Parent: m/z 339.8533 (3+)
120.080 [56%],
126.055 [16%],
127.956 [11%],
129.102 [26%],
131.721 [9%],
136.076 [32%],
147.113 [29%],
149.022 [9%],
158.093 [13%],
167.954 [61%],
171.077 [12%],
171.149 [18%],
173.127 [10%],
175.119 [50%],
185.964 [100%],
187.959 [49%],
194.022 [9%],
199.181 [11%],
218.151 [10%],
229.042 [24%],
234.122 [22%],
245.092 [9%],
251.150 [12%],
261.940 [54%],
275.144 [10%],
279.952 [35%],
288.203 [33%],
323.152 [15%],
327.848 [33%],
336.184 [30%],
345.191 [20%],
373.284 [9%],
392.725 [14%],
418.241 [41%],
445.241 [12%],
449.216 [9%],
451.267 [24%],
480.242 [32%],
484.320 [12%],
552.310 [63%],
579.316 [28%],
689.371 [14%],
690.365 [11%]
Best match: QSLHTYLR
Estimated probability: 99%
Runners-up: none
PTMs: none | Monoisotopic mass: 1016.5403 Da | Mass error: -2.2 ppm | Matched intensity: 30% | Bond coverage: 6 of 7 | Residues the ladder does not order: S2-L3
What each peak is: {"136.08": "Y immonium", "158.09": "y1-NH3", "175.12": "y1", "275.14": "b5-H2O 2+", "288.20": "y2", "336.18": "y5-H2O 2+", "345.19": "y5 2+", "392.73": "y6-H2O 2+", "445.24": "y7 2+", "449.22": "b4-NH3", "451.27": "y3", "552.31": "y4", "689.37": "y5"}

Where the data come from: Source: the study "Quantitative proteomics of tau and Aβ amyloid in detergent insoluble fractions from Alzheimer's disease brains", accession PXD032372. The origin of the sample is Homo sapiens. Sample details: material: frontal cortex; clinical group: Alzheimer's disease. Proteolysis: trypsin. Fragmentation: HCD; instrument: Orbitrap Eclipse.